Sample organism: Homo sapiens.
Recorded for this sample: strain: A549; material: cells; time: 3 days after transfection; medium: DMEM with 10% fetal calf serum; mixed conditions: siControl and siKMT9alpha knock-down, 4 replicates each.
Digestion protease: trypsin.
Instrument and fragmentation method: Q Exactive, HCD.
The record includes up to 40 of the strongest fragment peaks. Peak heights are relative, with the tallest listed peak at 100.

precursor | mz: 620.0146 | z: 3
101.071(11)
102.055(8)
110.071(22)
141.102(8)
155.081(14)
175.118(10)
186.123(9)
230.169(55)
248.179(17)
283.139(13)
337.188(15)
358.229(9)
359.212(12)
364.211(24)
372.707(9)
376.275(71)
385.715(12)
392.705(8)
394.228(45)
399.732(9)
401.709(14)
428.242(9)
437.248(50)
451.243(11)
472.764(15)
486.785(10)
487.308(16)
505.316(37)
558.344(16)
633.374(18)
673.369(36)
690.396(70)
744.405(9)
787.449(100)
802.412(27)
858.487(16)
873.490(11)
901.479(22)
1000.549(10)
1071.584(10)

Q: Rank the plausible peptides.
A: EK[TMT6plex]ADEVVAPGQEK[TMT6plex] 95%

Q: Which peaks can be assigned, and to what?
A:
y5	787.449
y1	376.275
y4	690.396
whole tag	230.169
y5^2	394.228
y2	505.316
b4	673.369
b5	802.412
b6	901.479
y3	633.374
b2	487.308
b3	558.344
y6	858.487
b4^2	337.188
internal PG	155.081
b5^2	401.709
internal PGQ	283.139
y5-NH3^2	385.715
b6^2	451.243
Imm-Q	101.071
a6	873.490
b7	1000.549
b8	1071.584
b5-H2O^2	392.705
a1	102.055

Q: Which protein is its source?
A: Probable ATP-dependent RNA helicase DHX37 (DHX37, Q8IY37), residues 130 to 142.